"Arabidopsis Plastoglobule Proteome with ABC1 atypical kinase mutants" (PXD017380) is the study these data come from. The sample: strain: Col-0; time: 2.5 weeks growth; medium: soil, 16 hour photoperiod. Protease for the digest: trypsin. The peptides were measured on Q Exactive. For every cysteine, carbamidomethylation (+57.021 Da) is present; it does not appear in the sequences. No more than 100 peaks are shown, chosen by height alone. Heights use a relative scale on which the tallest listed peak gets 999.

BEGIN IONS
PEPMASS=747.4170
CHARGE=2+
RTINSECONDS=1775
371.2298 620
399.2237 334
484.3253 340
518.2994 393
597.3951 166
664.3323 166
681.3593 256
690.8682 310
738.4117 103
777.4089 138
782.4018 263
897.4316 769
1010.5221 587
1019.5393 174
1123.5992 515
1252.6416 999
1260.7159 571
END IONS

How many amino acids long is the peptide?
13 residues long.

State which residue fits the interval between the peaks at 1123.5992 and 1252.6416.
A residue mass of 129.0426, that of glutamate (E), matches the observed gap of 129.0424.

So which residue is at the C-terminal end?
The residue is glutamine (Q).

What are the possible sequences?
LKELIDTYKGVSQ
Confidence: 0.99

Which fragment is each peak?
518.30 y(5) | 681.36 y(6) | 782.40 y(7) | 897.43 y(8) | 1010.52 y(9) | 1123.60 y(10) | 1252.64 y(11) | 690.87 y(12)++ | 371.23 b(3) | 597.40 b(5) | 1260.72 b(11) | 664.33 y(6)-NH3 | 738.41 p-H2O++

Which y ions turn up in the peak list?
y5, y6, y7, y8, y9, y10, y11 and y12.